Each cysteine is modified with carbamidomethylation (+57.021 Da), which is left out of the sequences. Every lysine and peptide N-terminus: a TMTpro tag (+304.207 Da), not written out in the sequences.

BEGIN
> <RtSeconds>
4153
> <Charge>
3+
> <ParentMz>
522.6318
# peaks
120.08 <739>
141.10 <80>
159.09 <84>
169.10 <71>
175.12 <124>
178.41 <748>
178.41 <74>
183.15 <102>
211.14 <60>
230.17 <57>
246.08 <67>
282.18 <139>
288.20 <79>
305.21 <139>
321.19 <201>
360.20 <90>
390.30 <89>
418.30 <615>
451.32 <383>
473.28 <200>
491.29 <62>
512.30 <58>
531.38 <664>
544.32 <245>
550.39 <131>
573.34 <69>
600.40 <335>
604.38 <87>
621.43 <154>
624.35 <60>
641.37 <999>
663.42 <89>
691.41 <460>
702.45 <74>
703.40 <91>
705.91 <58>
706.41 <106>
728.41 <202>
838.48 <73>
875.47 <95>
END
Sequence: LLCFSPALQGR - very strong
Monoisotopic mass: 1564.8720 Da
Share of listed intensity explained: 65%
From protein: Codanin-1 (CDAN1, Q8IWY9)
Taxon: Homo sapiens
Residues the ladder does not order: Q9-G10
Peaks accounted for: 175.12 y1, 360.20 y3, 473.28 y4, 544.32 y5, 641.37 y6, 321.19 y6++, 728.41 y7, 875.47 y8, 418.30 b1, 531.38 b2, 691.41 b3, 838.48 b4, 624.35 y6-NH3, 390.30 a1, 663.42 a3, 141.10 int(PA-CO), 169.10 int(PA), 282.18 int(PAL), 120.08 Imm-F, 305.21 whole tag

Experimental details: Species: Homo sapiens. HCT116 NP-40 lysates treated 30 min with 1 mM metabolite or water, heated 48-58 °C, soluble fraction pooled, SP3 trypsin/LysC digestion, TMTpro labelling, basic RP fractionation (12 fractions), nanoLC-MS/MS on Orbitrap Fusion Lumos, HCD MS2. Experimental condition: strain: HCT116; material: cell lysate; extract: soluble fraction after 48-58 °C heat gradient; multiplexed treatments: water control, O-acetyl-ADP-ribose, ADP-ribose, nicotinamide, NAD, AMP (1 mM each). The proteins were cleaved with trypsin. MS instrument: Orbitrap Fusion Lumos | fragmentation: HCD.